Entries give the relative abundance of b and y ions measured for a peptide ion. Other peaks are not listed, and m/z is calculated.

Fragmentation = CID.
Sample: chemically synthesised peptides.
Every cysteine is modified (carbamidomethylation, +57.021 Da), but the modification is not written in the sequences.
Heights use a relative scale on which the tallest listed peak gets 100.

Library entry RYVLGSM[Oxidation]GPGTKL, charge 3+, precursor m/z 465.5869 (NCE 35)
#1 132.102 ... 1 y1
#2 210.124 ... 1 b3++
#3 258.163 ... 23 y5++
#4 260.197 ... 22 y2
#5 266.666 ... 3 b4++
#6 286.674 ... 26 y6++
#7 295.176 ... 4 b5++
#8 320.172 ... 1 b2
#9 338.692 ... 8 b6++
#10 360.191 ... 25 y7++
#11 361.245 ... 6 y3
#12 403.707 ... 100 y8++
#13 412.210 ... 30 b7++
#14 418.266 ... 9 y4
#15 419.240 ... 19 b3
#16 432.218 ... 30 y9++
#17 440.721 ... 43 b8++
#18 488.760 ... 9 y10++
#19 489.247 ... 9 b9++
#20 515.319 ... 41 y5
#21 517.758 ... 7 b10++
#22 532.324 ... 25 b4
#23 538.294 ... 1 y11++
#24 568.282 ... 57 b11++
#25 572.340 ... 66 y6
#26 589.346 ... 17 b5
#27 619.826 ... 1 y12++
#28 632.329 ... 97 b12++
#29 676.378 ... 15 b6
#30 719.376 ... 7 y7
#31 806.408 ... 2 y8
#32 823.413 ... 11 b7
#33 863.429 ... 6 y9
#34 880.435 ... 8 b8
#35 977.487 ... 1 b9
#36 1034.509 ... 1 b10
#37 1135.556 ... 3 b11

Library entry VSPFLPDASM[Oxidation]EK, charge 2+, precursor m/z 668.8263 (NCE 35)
#1 276.155 ... 1 y2
#2 284.160 ... 1 b3
#3 397.173 ... 1 y7++
#4 423.191 ... 1 y3
#5 431.229 ... 1 b4
#6 453.715 ... 1 y8++
#7 510.223 ... 1 y4
#8 527.250 ... 1 y9++
#9 544.313 ... 15 b5
#10 575.776 ... 100 y10++
#11 581.260 ... 1 y5
#12 619.292 ... 5 y11++
#13 641.366 ... 1 b6
#14 696.287 ... 1 y6
#15 756.393 ... 1 b7
#16 793.340 ... 33 y7
#17 827.430 ... 1 b8
#18 906.424 ... 4 y8
#19 914.462 ... 1 b9
#20 1053.492 ... 1 y9
#21 1061.497 ... 1 b10
#22 1150.545 ... 2 y10
#23 1190.540 ... 1 b11
#24 1237.577 ... 1 y11

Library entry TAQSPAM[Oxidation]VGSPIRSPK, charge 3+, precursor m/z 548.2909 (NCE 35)
#1 166.102 ... 1 y3++
#2 173.092 ... 9 b2
#3 244.153 ... 1 y4++
#4 244.166 ... 1 y2
#5 300.695 ... 1 y5++
#6 301.151 ... 3 b3
#7 331.198 ... 1 y3
#8 349.221 ... 1 y6++
#9 388.183 ... 5 b4
#10 392.737 ... 1 y7++
#11 421.248 ... 3 y8++
#12 470.782 ... 2 y9++
#13 485.235 ... 69 b5
#14 487.299 ... 1 y4
#15 556.273 ... 1 b6
#16 579.819 ... 1 y11++
#17 600.383 ... 1 y5
#18 628.345 ... 26 y12++
#19 656.838 ... 1 b13++
#20 671.861 ... 59 y13++
#21 697.436 ... 1 y6
#22 700.354 ... 1 b14++
#23 703.308 ... 1 b7
#24 735.890 ... 100 y14++
#25 748.880 ... 1 b15++
#26 771.409 ... 4 y15++
#27 784.468 ... 1 y7
#28 802.376 ... 1 b8
#29 841.489 ... 1 y8
#30 859.398 ... 1 b9
#31 940.557 ... 1 y9
#32 946.430 ... 1 b10
#33 1043.483 ... 1 b11
#34 1158.630 ... 1 y11

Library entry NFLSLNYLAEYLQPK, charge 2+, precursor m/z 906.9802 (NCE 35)
#1 262.119 ... 2 b2
#2 372.224 ... 30 y3
#3 375.203 ... 15 b3
#4 462.235 ... 5 b4
#5 481.271 ... 1 y8++
#6 485.308 ... 11 y4
#7 562.803 ... 1 y9++
#8 575.319 ... 3 b5
#9 619.824 ... 1 y10++
#10 648.372 ... 44 y5
#11 676.366 ... 1 y11++
#12 689.362 ... 5 b6
#13 776.424 ... 8 y13++
#14 777.414 ... 43 y6
#15 848.451 ... 61 y7
#16 849.959 ... 15 y14++
#17 852.425 ... 14 b7
#18 961.535 ... 49 y8
#19 965.509 ... 11 b8
#20 1036.546 ... 11 b9
#21 1124.599 ... 35 y9
#22 1165.589 ... 22 b10
#23 1238.642 ... 53 y10
#24 1328.652 ... 18 b11
#25 1351.726 ... 19 y11
#26 1438.758 ... 46 y12
#27 1441.736 ... 73 b12
#28 1551.842 ... 20 y13
#29 1569.795 ... 100 b13
#30 1666.848 ... 1 b14

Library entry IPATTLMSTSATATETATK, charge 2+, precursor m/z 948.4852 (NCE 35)
#1 282.181 ... 1 b3
#2 319.198 ... 2 y3
#3 383.229 ... 2 b4
#4 420.245 ... 7 y4
#5 447.232 ... 1 y9++
#6 484.277 ... 12 b5
#7 541.272 ... 1 y11++
#8 549.288 ... 6 y5
#9 584.788 ... 1 y12++
#10 597.361 ... 20 b6
#11 650.308 ... 14 y13++
#12 650.336 ... 14 y6
#13 706.851 ... 1 y14++
#14 721.373 ... 17 y7
#15 728.401 ... 13 b7
#16 757.374 ... 1 y15++
#17 807.898 ... 1 y16++
#18 815.433 ... 7 b8
#19 822.420 ... 31 y8
#20 843.417 ... 1 y17++
#21 891.943 ... 25 y18++
#22 893.457 ... 34 y9
#23 916.481 ... 3 b9
#24 980.490 ... 49 y10
#25 1003.513 ... 2 b10
#26 1074.550 ... 5 b11
#27 1081.537 ... 46 y11
#28 1168.569 ... 100 y12
#29 1175.598 ... 2 b12
#30 1246.635 ... 5 b13
#31 1299.610 ... 96 y13
#32 1347.682 ... 1 b14
#33 1412.694 ... 34 y14
#34 1476.725 ... 3 b15
#35 1513.741 ... 18 y15
#36 1614.789 ... 11 y16
#37 1648.810 ... 2 b17
#38 1685.826 ... 8 y17
#39 1749.858 ... 1 b18
#40 1782.879 ... 1 y18